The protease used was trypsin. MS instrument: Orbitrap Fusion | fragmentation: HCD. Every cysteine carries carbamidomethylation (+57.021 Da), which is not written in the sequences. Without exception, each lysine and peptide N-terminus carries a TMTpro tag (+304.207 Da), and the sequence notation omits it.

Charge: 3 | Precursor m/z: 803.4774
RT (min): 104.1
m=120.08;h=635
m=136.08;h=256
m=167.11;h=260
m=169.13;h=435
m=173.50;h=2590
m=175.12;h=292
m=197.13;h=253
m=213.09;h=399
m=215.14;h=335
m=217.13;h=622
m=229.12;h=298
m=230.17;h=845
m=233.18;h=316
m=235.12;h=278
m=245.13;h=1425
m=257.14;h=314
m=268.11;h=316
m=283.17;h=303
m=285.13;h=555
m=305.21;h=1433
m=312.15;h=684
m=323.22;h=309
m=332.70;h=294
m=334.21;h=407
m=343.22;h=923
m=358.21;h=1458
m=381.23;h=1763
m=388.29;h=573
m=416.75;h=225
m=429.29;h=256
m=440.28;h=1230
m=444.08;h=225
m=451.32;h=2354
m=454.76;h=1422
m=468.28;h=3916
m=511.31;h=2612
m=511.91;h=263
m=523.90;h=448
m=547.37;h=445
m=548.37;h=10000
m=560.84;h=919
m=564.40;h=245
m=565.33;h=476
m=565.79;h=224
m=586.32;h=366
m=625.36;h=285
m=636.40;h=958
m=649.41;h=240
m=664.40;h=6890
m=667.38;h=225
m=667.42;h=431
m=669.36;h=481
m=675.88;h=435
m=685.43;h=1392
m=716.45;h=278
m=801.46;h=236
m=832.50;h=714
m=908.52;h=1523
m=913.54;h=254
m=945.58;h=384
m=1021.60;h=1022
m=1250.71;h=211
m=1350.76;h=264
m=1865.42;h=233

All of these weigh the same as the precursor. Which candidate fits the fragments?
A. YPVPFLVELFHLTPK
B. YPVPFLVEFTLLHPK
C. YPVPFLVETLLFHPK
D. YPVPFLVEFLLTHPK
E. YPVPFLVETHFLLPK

(C)
Match counts for b and y ions: 8 for A, 9 for B, 13 for C, 9 for D and 8 for E.

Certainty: 99%
Peak assignments: F immonium at 120.08 | Y immonium at 136.08 | int(PV-CO) at 169.13 | int(PV) at 197.13 | int(TL) at 215.14 | int(PF-CO) at 217.13 | int(VE) at 229.12 | int(HP) at 235.12 | int(PF) at 245.13 | int(FH-CO) at 257.14 | int(FH) at 285.13 | cleaved tag at 305.21 | y3++ at 343.22 | int(PFL) at 358.21 | y4++ at 416.75 | a1 at 440.28 | y1 at 451.32 | b1 at 468.28 | int(LLFH) at 511.31 | y2 at 548.37 | b2 at 565.33 | int(PFLVE) at 586.32 | a3 at 636.40 | b3 at 664.40 | y3-H2O at 667.42 | y3 at 685.43 | y4 at 832.50 | b5 at 908.52 | y13-H2O++ at 913.54 | y5 at 945.58 | b6 at 1021.60 | b9 at 1350.76